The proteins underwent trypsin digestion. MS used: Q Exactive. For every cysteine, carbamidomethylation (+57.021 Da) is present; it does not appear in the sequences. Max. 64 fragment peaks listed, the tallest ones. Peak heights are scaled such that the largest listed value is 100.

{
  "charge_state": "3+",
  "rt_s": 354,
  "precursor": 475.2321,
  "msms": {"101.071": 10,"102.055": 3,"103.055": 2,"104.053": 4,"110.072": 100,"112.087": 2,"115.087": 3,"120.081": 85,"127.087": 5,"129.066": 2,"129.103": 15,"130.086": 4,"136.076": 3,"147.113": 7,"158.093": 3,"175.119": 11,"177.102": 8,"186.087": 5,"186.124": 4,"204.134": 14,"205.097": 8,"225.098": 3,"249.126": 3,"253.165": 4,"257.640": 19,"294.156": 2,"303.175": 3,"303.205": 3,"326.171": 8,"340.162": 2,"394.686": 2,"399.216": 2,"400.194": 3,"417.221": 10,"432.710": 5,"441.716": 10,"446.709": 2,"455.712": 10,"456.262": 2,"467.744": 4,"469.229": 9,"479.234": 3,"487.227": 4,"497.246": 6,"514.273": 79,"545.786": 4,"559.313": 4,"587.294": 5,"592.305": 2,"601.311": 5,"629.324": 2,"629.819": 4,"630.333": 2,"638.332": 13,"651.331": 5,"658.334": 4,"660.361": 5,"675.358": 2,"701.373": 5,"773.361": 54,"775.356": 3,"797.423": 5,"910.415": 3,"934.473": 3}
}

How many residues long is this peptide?
Residues: 12.

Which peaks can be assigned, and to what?
y1 175.119
y2 303.175
y3 417.221
y4 514.273
y4++ 257.640
y5 651.331
y5++ 326.171
b4 456.262
b5 587.294
b5++ 294.156
b6 658.334
b7 773.361
b8 910.415
b8++ 455.712
y1-NH3 158.093
y3-NH3 400.194
y4-NH3 497.246
y4-NH3++ 249.126
b2-NH3 253.165
b2-NH3++ 127.087
b8-H2O++ 446.709
parent-H2O+++ 469.229
internal PNQ 340.162
imm. Q 101.071
imm. M 104.053
imm. H 110.072
imm. R-NH3 112.087

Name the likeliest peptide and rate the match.
LRDAMADHPNQR
Estimated confidence: 99%

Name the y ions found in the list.
y1, y2, y3, y4 and y5.